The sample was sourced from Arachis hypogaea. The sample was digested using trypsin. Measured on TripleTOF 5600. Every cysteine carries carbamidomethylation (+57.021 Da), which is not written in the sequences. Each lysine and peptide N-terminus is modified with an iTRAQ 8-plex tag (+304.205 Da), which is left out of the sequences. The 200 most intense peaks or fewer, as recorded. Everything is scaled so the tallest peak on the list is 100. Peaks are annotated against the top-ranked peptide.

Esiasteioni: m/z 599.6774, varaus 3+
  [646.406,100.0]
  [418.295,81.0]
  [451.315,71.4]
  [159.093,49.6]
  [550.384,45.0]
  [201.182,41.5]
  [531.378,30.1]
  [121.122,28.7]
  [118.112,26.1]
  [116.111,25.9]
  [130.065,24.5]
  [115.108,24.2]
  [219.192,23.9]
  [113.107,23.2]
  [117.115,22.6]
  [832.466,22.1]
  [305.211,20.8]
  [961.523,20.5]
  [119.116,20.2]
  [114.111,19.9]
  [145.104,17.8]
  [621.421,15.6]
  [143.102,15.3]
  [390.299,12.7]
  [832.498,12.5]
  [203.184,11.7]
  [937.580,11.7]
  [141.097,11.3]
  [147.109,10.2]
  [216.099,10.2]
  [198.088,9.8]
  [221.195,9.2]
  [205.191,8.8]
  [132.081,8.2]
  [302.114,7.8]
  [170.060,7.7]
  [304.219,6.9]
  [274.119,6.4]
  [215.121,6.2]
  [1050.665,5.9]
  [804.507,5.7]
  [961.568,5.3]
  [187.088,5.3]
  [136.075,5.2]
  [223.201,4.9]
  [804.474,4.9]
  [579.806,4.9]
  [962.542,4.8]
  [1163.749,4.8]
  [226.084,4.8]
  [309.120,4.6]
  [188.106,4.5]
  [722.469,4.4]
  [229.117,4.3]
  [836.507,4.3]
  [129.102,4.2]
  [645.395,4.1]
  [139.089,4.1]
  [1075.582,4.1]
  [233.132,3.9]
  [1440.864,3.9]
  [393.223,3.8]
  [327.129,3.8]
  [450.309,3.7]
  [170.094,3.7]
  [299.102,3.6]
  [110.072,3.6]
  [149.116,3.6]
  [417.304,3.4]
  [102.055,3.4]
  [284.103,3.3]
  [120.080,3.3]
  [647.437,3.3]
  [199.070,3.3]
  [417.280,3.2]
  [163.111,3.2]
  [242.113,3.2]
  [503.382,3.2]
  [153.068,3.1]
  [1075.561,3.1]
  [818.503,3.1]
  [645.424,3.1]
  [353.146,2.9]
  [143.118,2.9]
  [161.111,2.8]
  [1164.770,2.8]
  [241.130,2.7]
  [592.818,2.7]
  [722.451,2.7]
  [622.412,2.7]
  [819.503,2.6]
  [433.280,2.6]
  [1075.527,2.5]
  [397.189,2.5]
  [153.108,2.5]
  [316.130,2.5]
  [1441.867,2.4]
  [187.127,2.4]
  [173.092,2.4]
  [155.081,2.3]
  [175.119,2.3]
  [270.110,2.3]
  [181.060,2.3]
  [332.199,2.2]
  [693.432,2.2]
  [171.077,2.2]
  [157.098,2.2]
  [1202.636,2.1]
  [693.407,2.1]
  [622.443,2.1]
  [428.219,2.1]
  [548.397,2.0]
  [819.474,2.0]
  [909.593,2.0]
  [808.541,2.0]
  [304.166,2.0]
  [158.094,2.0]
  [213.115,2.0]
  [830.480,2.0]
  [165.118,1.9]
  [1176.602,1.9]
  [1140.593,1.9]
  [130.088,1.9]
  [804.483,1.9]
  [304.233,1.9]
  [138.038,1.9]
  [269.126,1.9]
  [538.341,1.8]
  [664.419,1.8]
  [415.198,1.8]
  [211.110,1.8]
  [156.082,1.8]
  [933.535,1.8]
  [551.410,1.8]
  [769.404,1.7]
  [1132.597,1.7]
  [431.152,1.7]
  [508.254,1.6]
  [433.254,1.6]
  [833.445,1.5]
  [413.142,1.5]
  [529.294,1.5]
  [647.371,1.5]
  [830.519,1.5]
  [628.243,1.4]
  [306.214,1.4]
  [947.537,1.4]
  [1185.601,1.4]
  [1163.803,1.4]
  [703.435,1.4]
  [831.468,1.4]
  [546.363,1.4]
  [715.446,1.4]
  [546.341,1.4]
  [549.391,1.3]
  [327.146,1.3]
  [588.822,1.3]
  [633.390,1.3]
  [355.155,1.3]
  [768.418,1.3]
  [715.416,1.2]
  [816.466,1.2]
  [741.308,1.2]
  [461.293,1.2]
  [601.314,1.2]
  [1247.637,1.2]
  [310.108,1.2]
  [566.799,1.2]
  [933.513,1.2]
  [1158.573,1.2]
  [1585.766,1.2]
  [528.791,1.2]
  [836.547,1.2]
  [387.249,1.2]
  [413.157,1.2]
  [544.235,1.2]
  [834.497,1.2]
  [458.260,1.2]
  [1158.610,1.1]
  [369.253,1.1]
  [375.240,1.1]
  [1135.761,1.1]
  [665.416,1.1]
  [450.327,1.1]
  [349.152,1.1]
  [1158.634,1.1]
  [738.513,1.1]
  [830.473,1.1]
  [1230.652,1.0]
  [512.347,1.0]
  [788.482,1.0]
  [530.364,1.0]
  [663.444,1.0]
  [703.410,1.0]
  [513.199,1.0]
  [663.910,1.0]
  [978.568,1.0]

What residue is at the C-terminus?
Lysine [K].

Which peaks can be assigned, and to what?
451.315 (y1); 550.384 (y2); 621.421 (y3); 722.469 (y4); 836.507 (y5); 418.295 (b1); 531.378 (b2); 646.406 (b3); 961.523 (b5); 1075.561 (b6); 818.503 (y5-H2O); 947.537 (y6-H2O); 1158.610 (b7-H2O); 390.299 (a1); 503.382 (a2); 933.535 (a5); 155.081 (internal-TA-H2O); 173.092 (internal-TA); 198.088 (internal-NT-H2O); 216.099 (internal-NT); 229.117 (internal-ID); 274.119 (internal-DW-CO); 302.114 (internal-DW); 316.130 (internal-WE); 413.142 (internal-DWE-H2O); 415.198 (internal-IDW); 431.152 (internal-DWE); 544.235 (internal-IDWE); 102.055 (Imm-E); 159.093 (Imm-W); 305.211 (cleaved tag); 113.107 (reporter ion); 114.111 (reporter ion); 115.108 (reporter ion); 116.111 (reporter ion); 117.115 (reporter ion); 118.112 (reporter ion); 119.116 (reporter ion); 121.122 (reporter ion); 306.214 (cleaved tag iso1); 819.503 (y5-H2O iso1)

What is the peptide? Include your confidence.
IIDWENTAVK (confident)

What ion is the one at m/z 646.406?
m/z 646.406: b3, the first 3 residues (IID), charge 1+.

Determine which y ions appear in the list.
y1, y2, y3, y4 and y5.

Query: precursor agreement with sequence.
The theoretical value, m/z 599.6837, yields a relative error of -10.6 ppm.

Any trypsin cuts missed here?
The peptide contains none.